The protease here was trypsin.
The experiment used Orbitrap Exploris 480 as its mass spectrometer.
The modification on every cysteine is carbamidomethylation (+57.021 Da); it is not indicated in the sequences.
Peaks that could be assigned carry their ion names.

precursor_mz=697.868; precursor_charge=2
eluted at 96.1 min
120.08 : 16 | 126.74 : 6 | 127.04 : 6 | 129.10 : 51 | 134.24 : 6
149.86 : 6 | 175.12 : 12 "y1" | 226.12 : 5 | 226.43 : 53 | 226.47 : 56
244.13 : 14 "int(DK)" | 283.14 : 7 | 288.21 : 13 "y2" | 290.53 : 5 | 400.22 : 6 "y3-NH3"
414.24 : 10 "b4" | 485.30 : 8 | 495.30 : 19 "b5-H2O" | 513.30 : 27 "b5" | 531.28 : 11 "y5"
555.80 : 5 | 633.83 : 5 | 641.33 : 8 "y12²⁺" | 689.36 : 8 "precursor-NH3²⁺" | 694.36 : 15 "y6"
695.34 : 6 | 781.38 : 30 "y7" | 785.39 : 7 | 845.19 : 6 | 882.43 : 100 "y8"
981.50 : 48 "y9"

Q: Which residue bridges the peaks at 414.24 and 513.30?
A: Measured gap 99.06 versus residue mass 99.07: a match to valine (V).

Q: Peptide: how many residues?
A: Length: 13 residues.

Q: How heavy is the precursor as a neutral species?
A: Taking the proton mass 1.00728 off the m/z and then multiplying by 2 gives 1393.721 Da.

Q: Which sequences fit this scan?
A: LGDKVTSYGGELR, probability 99%

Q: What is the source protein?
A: Basement membrane-specific heparan sulfate proteoglycan core protein (HSPG2, P98160), residues 998 to 1010.

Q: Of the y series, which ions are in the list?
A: y1, y2, y5, y6, y7, y8, y9 and y12.

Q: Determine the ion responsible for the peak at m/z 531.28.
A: For m/z 531.28, the assignment is y5: the last 5 residues (GGELR), charge 1+.

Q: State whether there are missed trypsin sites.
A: 1, C-terminal to K4.